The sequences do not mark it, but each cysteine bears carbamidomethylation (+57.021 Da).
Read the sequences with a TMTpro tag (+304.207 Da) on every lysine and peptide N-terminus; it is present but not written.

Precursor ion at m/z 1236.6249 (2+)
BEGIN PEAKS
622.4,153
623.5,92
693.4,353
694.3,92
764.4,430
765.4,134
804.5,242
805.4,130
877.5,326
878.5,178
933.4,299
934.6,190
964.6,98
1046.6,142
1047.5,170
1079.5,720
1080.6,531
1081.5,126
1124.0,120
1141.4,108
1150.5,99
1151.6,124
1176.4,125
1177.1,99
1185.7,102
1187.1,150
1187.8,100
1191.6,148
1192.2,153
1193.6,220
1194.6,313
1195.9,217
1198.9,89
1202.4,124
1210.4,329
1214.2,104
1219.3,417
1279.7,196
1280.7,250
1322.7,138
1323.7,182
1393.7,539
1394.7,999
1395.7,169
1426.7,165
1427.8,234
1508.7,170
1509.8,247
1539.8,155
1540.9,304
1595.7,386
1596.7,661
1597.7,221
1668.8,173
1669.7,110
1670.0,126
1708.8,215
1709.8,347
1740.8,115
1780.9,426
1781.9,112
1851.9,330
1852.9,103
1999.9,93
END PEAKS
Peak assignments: y7 at 804.5, y8 at 933.4, y9 at 1046.6, y10 at 1193.6, y11 at 1322.7, y12 at 1393.7, y13 at 1508.7, y14 at 1595.7, y15 at 1708.8, b3 at 622.4, b4 at 693.4, b5 at 764.4, b6 at 877.5, b7 at 964.6, b8 at 1079.5, b9 at 1150.5, b10 at 1279.7, b11 at 1426.7, b12 at 1539.8, b13 at 1668.8, b4 13C at 694.3, b5 13C at 765.4, y7 13C at 805.4, b6 13C at 878.5, b8 13C at 1080.6, b13 13C at 1669.7
Peptide call: GPYAALSDAEFIEACVADLR [secure]
PTMs: only the fixed ones; Share of listed intensity explained: 43%; Bonds covered: 11 of 19; Source protein: alanine--glyoxylate transaminase (KY5_6702, A0A291QIU6); Location: 172-191; Organism: Streptomyces formicae

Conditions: Organism(s): Streptomyces formicae. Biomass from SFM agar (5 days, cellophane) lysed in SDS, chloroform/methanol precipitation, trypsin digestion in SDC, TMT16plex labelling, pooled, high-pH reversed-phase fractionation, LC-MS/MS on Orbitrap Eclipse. The proteins underwent trypsin digestion. Acquired on Orbitrap Eclipse with CID. Low-resolution MS/MS; allow 0.5 m/z on fragment masses.